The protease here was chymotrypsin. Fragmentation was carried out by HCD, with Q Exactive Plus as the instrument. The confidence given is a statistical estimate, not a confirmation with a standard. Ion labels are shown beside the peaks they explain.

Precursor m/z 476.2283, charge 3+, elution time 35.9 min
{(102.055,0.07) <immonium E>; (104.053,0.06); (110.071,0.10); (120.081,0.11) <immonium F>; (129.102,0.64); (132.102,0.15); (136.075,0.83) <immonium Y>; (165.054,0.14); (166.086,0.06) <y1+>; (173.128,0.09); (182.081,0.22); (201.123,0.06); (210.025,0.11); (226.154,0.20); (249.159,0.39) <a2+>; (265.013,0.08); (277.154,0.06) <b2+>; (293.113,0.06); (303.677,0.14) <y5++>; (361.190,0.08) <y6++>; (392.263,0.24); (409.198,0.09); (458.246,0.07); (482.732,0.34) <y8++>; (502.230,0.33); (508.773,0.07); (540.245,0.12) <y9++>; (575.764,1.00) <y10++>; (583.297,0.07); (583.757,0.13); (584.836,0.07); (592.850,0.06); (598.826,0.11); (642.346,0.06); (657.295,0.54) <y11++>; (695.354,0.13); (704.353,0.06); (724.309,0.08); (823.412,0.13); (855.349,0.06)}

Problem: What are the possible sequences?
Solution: LYADNEDRAGRF
Probability: 99%